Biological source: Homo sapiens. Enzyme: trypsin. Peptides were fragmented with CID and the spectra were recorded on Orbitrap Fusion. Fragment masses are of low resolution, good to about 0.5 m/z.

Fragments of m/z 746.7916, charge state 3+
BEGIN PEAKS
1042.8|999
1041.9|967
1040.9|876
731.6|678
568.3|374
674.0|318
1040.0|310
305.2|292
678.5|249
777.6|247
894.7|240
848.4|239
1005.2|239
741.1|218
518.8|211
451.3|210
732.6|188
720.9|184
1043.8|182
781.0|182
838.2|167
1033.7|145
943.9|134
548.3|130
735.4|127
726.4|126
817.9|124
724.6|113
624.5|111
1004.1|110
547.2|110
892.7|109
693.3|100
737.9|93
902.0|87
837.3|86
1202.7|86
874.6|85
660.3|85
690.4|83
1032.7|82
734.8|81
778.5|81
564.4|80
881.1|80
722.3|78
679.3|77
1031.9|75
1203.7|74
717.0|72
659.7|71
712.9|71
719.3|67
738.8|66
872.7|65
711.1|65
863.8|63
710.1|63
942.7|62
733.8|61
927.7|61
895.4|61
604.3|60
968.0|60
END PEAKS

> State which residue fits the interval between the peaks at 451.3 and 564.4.
Subtraction gives 113.1, which matches the residue mass of leucine or isoleucine (L/I) (113.1).

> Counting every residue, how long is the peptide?
13 residues.

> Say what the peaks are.
- 451.3: y1 +K[TMTpro]
- 564.4: y2 +L
- 678.5: y3 +N
- 777.6: y4 +V
- 892.7: y5 +D
- 1202.7: y9
- 817.9: y10++ +K[TMTpro]
- 604.3: b3 +[TMTpro]-GEL
- 518.8: b4++ +K[TMTpro]
- 624.5: b7++ +GPG
- 674.0: b8++ +V
- 731.6: b9++ +D
- 781.0: b10++ +V
- 838.2: b11++ +N
- 894.7: b12++ +L
- 874.6: y11++ or y5-H2O
- 741.1: precursor-H2O+++
- 679.3: y3 iso1
- 778.5: y4 iso1
- 1203.7: y9 iso1

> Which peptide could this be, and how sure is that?
[TMTpro]-GELK[TMTpro]GPGVDVNLK[TMTpro] [0.99]

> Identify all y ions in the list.
y1, y2, y3, y4, y5, y9 and y10.

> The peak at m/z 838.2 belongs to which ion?
The identity of the m/z 838.2 peak is b11++: the first 11 residues (GELKGPGVDVN), charge 2+.

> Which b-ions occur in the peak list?
b3, b4, b7, b8, b9, b10, b11 and b12.